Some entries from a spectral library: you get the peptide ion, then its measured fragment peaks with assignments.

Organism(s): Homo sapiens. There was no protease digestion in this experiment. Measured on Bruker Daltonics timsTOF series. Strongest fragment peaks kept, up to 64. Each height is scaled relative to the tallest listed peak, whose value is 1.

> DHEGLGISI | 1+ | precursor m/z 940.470
225.090 <0.02> a2
253.088 <0.05> b2
279.142 <0.02>
292.123 <0.12>
311.166 <0.03>
313.219 <0.03>
339.169 <0.03>
352.123 <0.06>
353.155 <0.03>
357.170 <0.05> EGLG internal
382.131 <0.25> b3
400.199 <0.03>
422.136 <0.03>
438.230 <0.02>
439.149 <0.26> b4
442.261 <0.04>
447.173 <0.02>
452.245 <0.03>
461.165 <0.03>
465.203 <0.03>
470.256 <0.08>
479.200 <0.03>
492.225 <0.02>
498.295 <0.03>
499.215 <0.02>
506.226 <0.03>
518.292 <0.08>
522.218 <0.08>
524.240 <0.25> a5
529.301 <0.03>
534.225 <0.05> b5-H2O
536.259 <0.03>
539.275 <0.04>
542.101 <0.02>
552.233 <0.48> b5
559.344 <0.05> y6
581.264 <0.05> a6
591.251 <0.09> b6-H2O
607.314 <0.04>
609.258 <0.98> b6
676.341 <0.05>
688.382 <0.13> y7
689.396 <0.05> y7 iso1
694.347 <0.42> a7
698.292 <0.02>
704.330 <0.03> b7-H2O
712.326 <0.03>
722.344 <1.00> b7
774.351 <0.02>
781.397 <0.03>
785.650 <0.02>
791.364 <0.22> b8-H2O
809.371 <0.54> b8
825.434 <0.11> y8
827.385 <0.14>
835.421 <0.03>
876.453 <0.04>
888.378 <0.03>
896.465 <0.03>
904.453 <0.04>
906.441 <0.03>
922.454 <0.25> parent-H2O
924.448 <0.02>
943.285 <0.02>
Probability: 99%

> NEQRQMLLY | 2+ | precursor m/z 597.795
304.159 <0.05>
366.171 <0.03>
371.152 <0.06>
488.278 <0.20>
527.270 <0.05>
529.261 <0.04>
532.797 <0.04>
555.235 <0.04>
570.261 <0.04>
600.291 <0.05>
617.318 <0.17>
619.334 <0.05>
621.319 <0.06>
629.329 <0.05>
637.350 <0.05>
639.278 <0.05> b5-NH3
642.365 <0.10>
649.682 <0.04>
656.306 <0.07> b5
682.350 <0.03>
688.358 <0.15>
692.345 <0.06>
692.695 <0.09>
711.350 <0.04>
725.376 <0.05>
745.382 <0.14>
746.374 <0.05>
755.414 <0.04>
759.352 <0.22> a6
766.396 <0.10>
770.431 <0.05>
785.332 <0.04>
787.343 <0.47> b6
790.062 <0.05>
808.397 <0.06>
813.408 <0.05>
815.415 <0.04>
823.435 <0.06> y6
833.472 <0.10>
853.418 <0.06>
866.429 <0.06>
872.440 <0.19> a7
900.431 <0.55> b7
908.450 <0.04>
909.444 <0.09>
918.495 <0.10>
935.470 <0.04>
941.494 <0.04>
951.501 <0.07> y7
1013.512 <0.16> b8
1023.519 <0.04>
1080.560 <0.12>
1083.568 <0.09>
1094.511 <0.04>
1176.562 <0.05>
1193.634 <1.00>
1194.005 <0.05>
1195.609 <0.28>
1196.556 <0.12>
1235.623 <0.07>
1313.614 <0.18>
1373.713 <0.04>
1515.782 <0.07>
1767.820 <0.05>
Probability: 99%